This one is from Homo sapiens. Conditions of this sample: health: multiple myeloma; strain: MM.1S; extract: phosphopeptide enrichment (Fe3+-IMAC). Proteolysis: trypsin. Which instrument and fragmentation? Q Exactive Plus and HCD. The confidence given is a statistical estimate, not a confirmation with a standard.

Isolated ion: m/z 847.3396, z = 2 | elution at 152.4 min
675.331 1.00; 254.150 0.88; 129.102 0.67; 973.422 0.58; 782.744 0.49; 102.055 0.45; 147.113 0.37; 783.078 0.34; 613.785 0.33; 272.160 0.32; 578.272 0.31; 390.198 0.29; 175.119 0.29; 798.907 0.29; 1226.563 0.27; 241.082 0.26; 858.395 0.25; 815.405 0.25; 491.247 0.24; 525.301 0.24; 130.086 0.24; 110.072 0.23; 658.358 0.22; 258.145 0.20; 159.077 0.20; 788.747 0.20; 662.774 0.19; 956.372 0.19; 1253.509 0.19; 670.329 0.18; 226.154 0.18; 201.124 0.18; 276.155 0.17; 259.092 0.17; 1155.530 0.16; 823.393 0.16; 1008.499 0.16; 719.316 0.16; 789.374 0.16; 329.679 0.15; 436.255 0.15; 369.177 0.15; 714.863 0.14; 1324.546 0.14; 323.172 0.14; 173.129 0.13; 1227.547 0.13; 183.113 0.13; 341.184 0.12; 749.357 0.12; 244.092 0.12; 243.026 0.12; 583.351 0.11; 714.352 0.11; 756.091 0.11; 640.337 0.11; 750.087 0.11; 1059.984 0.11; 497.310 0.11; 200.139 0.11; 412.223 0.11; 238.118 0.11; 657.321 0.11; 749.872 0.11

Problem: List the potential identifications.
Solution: ASLAS(+79.97)LDS(+79.97)NPSTNEK
Match confidence: 99%
Alternative assignments: nothing close

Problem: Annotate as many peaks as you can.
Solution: 102.055: imm(E); 129.102: y1-H2O; 130.086: y1-NH3; 147.113: y1; 159.077: b2; 173.129: internal SL-CO; 183.113: internal SL-H2O; 201.124: internal SL; 244.092: internal NE; 254.150: b3-H2O; 258.145: y2-H2O; 272.160: b3; 276.155: y2; 390.198: y3; 412.223: b5-H3PO4; 491.247: y4; 525.301: b6-H3PO4; 578.272: y5; 640.337: b7-H3PO4; 657.321: y6-H2O; 662.774: y12-H3PO4^2; 675.331: y6; 719.316: y13-H3PO4^2; 789.374: y7; 858.395: y8-H3PO4; 956.372: y8; 973.422: y9-H3PO4; 1253.509: y11-H3PO4; 1324.546: y12-H3PO4

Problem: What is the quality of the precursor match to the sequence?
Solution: The calculated m/z equals 847.3395; accordingly, the error equals +0.1 ppm.

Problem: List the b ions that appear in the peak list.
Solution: b2 and b3.